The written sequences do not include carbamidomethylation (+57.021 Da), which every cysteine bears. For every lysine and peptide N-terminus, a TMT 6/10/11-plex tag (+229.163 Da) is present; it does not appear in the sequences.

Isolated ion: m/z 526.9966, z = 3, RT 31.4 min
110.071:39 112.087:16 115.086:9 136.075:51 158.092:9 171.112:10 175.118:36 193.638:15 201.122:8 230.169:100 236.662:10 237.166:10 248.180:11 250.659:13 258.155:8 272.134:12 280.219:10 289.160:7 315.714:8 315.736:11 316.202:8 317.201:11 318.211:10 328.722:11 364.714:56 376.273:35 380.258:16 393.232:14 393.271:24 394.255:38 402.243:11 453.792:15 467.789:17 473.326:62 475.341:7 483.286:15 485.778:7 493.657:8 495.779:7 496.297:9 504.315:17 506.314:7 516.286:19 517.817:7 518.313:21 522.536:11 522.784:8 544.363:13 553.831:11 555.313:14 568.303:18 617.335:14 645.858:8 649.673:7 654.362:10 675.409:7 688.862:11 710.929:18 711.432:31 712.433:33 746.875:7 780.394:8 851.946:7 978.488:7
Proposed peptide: KAEFTAPK 99%
Chemical formula: C65[13C]12H126N13[15N]3O18
Calculated mass: 1577.9750 Da
Precursor error: -4.4 ppm
Matched intensity: 28%
Backbone bonds with an ion: 5 of 7
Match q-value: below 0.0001
From protein: snRNA-activating protein complex subunit 1 (Snapc1, Q8K0S9)
Observed mass: 1577.968 Da
Order not shown by the fragments: K1-E3
Explained peaks:
110.071 39 ?
112.087 16 ?
115.086 9 ?
136.075 51 ?
158.092 9 ?
171.112 10 ?
175.118 36 ?
193.638 15 ?
201.122 8 ?
230.169 100 tag ion
236.662 10 ?
237.166 10 y2(2+)
248.180 11 ?
250.659 13 ?
258.155 8 ?
272.134 12 ?
280.219 10 ?
289.160 7 ?
315.714 8 ?
315.736 11 ?
316.202 8 ?
317.201 11 ?
318.211 10 ?
328.722 11 ?
364.714 56 ?
376.273 35 y1
380.258 16 ?
393.232 14 ?
393.271 24 ?
394.255 38 b3(2+)
402.243 11 ?
453.792 15 ?
467.789 17 b4(2+)
473.326 62 y2
475.341 7 ?
483.286 15 ?
485.778 7 ?
493.657 8 ?
495.779 7 ?
496.297 9 ?
504.315 17 ?
506.314 7 ?
516.286 19 ?
517.817 7 ?
518.313 21 b5(2+)
522.536 11 ?
522.784 8 ?
544.363 13 y3
553.831 11 b6(2+)
555.313 14 ?
568.303 18 ?
617.335 14 ?
645.858 8 ?
649.673 7 ?
654.362 10 ?
675.409 7 ?
688.862 11 ?
710.929 18 ?
711.432 31 ?
712.433 33 ?
746.875 7 ?
780.394 8 ?
851.946 7 ?
978.488 7 ?

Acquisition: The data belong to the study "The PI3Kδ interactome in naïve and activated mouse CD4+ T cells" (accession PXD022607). Biological source: Mus musculus. Experimental condition: material: CD4+ T cell blasts; extract: streptavidin affinity purification; mixed: p110δ-AviTag vs control pull-down, unstimulated vs TCR-stimulated. Cleaved with trypsin. For these measurements the instrument was Q Exactive Plus and fragmentation was done by HCD.